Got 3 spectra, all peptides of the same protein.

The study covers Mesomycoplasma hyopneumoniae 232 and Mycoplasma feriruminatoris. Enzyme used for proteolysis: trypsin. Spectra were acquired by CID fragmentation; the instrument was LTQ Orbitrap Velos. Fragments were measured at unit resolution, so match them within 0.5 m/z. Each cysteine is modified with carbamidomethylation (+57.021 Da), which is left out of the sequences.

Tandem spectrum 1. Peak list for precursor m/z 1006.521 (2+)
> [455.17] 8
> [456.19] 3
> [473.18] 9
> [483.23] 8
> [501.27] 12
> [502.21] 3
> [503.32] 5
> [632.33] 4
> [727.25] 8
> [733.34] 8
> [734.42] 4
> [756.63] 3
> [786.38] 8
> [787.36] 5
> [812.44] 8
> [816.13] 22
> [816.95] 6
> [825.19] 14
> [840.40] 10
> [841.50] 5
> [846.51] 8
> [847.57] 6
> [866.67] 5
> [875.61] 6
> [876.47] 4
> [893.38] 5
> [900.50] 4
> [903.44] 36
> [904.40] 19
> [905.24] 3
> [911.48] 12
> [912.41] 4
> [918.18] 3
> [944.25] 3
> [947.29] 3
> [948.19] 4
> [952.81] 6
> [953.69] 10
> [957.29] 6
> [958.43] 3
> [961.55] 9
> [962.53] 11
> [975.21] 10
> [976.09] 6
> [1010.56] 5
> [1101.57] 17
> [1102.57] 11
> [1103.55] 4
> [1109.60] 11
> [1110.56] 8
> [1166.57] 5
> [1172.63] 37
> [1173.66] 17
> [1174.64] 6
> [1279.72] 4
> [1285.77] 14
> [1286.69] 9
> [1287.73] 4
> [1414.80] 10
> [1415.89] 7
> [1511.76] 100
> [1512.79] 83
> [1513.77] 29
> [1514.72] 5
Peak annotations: [(503.32, "y4+"), (632.33, "y5+"), (733.34, "y6+"), (846.51, "y7+"), (903.44, "y8+"), (1101.57, "y10+"), (1172.63, "y11+"), (1285.77, "y12+"), (1414.80, "y13+"), (1511.76, "y14+"), (756.63, "y14++"), (825.19, "y15++"), (501.27, "b4+"), (727.25, "b6+"), (840.40, "b7+"), (911.48, "b8+"), (1010.56, "b9+"), (1109.60, "b10+"), (1166.57, "b11+"), (1279.72, "b12+"), (816.13, "y15-H2O++"), (483.23, "b4-H2O+"), (893.38, "b8-H2O+"), (473.18, "a4+"), (812.44, "a7+"), (502.21, "b4+ isotope"), (734.42, "y6+ isotope"), (841.50, "b7+ isotope"), (904.40, "y8+ isotope"), (912.41, "b8+ isotope"), (1102.57, "y10+ isotope"), (1110.56, "b10+ isotope"), (1173.66, "y11+ isotope"), (1286.69, "y12+ isotope"), (1415.89, "y13+ isotope"), (1512.79, "y14+ isotope")]
Top candidate: VYTHPEIAVVGLTEEQAR - confident, 99%

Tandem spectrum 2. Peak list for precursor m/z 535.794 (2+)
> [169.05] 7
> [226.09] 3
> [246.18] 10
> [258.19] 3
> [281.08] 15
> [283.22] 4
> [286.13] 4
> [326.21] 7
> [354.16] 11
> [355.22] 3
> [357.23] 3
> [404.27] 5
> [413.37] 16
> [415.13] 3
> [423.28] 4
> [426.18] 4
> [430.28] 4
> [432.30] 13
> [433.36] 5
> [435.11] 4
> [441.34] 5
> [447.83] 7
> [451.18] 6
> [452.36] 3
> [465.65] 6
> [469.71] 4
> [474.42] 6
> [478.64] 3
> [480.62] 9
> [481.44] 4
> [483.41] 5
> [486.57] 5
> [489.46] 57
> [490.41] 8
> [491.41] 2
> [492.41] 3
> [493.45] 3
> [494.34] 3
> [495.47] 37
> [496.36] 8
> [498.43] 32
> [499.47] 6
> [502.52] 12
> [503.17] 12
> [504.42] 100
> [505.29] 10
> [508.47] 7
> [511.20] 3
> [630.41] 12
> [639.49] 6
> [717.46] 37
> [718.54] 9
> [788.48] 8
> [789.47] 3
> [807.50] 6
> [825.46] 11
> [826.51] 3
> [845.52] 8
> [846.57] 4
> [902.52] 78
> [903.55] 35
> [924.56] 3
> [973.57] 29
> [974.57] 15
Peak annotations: [(246.18, "y2+"), (432.30, "y4+"), (630.41, "y6+"), (717.46, "y7+"), (788.48, "y8+"), (845.52, "y9+"), (902.52, "y10+"), (973.57, "y11+"), (169.05, "b2+"), (226.09, "b3+"), (283.22, "b4+"), (354.16, "b5+"), (441.34, "b6+"), (639.49, "b8+"), (825.46, "b10+"), (924.56, "b11+"), (357.23, "y3-H2O+"), (807.50, "b10-H2O+"), (326.21, "a5+"), (355.22, "b5+ isotope"), (433.36, "y4+ isotope"), (718.54, "y7+ isotope"), (789.47, "y8+ isotope"), (826.51, "b10+ isotope"), (846.57, "y9+ isotope"), (903.55, "y10+ isotope"), (974.57, "y11+ isotope")]
Top candidate: PAGGASVVGEVK - confident, 99%

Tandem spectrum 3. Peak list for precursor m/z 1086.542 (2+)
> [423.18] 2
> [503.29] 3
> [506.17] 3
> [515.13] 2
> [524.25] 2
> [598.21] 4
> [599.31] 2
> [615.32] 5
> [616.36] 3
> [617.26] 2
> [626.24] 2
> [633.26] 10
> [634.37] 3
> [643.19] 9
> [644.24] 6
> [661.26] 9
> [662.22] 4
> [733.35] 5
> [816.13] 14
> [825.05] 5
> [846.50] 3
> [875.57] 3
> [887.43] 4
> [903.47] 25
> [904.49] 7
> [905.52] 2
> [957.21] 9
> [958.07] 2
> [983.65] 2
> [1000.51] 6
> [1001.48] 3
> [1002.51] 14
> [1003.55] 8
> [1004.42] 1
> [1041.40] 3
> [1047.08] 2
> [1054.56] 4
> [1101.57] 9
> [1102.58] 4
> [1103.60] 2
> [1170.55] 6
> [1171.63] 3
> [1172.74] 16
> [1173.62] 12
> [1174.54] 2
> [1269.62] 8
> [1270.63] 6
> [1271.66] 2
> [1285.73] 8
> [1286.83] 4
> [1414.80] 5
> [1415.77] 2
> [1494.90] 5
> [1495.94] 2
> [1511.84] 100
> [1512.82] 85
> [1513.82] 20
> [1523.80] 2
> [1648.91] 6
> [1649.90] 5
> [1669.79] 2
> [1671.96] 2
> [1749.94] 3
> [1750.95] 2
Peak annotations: [(503.29, "y4+"), (733.35, "y6+"), (846.50, "y7+"), (903.47, "y8+"), (1002.51, "y9+"), (1101.57, "y10+"), (1172.74, "y11+"), (1285.73, "y12+"), (1414.80, "y13+"), (1511.84, "y14+"), (1648.91, "y15+"), (825.05, "y15++"), (1749.94, "y16+"), (875.57, "y16++"), (957.21, "y17++"), (423.18, "b3+"), (524.25, "b4+"), (661.26, "b5+"), (887.43, "b7+"), (1000.51, "b8+"), (1170.55, "b10+"), (1269.62, "b11+"), (1669.79, "b15+"), (615.32, "y5-NH3+"), (1494.90, "y14-NH3+"), (816.13, "y15-H2O++"), (506.17, "b4-H2O+"), (643.19, "b5-H2O+"), (633.26, "a5+"), (662.22, "b5+ isotope"), (904.49, "y8+ isotope"), (1001.48, "b8+ isotope"), (1003.55, "y9+ isotope"), (1102.58, "y10+ isotope"), (1171.63, "b10+ isotope"), (1173.62, "y11+ isotope"), (1270.63, "b11+ isotope"), (1286.83, "y12+ isotope"), (1415.77, "y13+ isotope"), (1495.94, "y14-NH3+ isotope"), (1512.82, "y14+ isotope"), (1649.90, "y15+ isotope"), (1750.95, "y16+ isotope")]
Top candidate: CVYTHPEIAVVGLTEEQAR - confident, 99%

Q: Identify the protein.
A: Dihydrolipoyl dehydrogenase (pdhD, Q600F1, Mesomycoplasma hyopneumoniae).

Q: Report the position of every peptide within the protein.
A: PAGGASVVGEVK (96-107), CVYTHPEIAVVGLTEEQAR (498-516), VYTHPEIAVVGLTEEQAR (499-516).

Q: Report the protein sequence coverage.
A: 5%, that is 31 of 615 residues.